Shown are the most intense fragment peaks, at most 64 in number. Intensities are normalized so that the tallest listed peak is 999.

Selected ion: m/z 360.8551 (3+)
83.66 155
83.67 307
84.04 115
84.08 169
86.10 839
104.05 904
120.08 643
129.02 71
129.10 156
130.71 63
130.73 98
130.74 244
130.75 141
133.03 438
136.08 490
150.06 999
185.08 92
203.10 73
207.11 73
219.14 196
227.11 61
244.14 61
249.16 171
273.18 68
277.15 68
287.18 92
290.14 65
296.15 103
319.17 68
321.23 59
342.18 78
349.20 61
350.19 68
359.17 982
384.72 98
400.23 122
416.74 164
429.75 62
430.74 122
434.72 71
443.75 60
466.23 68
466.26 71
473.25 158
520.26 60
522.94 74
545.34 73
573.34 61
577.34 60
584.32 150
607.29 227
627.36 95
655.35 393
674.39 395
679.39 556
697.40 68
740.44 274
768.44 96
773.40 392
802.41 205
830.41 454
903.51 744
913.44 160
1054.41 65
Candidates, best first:
1) SRDPKLYAM - 99%
Mods: none; Calculated mass: 1079.5434 Da; Precursor mass error: +0.1 ppm; Intensity explained: 40%; Bond coverage: 6 of 8; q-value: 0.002; From protein: Phosphatidylinositol 4,5-bisphosphate 3-kinase catalytic subunit gamma isoform (PIK3CG, P48736)
Assignments: {"84.08": "immonium K-NH3", "86.10": "immonium L/I", "104.05": "immonium M", "136.08": "immonium Y", "150.06": "y1", "227.11": "b2-NH3", "244.14": "b2", "349.20": "b6²⁺", "359.17": "b3", "430.74": "b7²⁺", "466.26": "b8²⁺", "573.34": "int(PKLYA)", "584.32": "b5", "679.39": "b6-H2O", "697.40": "b6"}

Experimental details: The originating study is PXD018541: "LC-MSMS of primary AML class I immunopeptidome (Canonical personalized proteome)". Taxon: Homo sapiens. Experimental condition: material: xenograft tumor from NSG mouse; clinical group: acute myeloid leukemia; extract: MHC class I peptides. The peptides were not produced by a protease digestion step. Acquisition instrument: Q Exactive HF.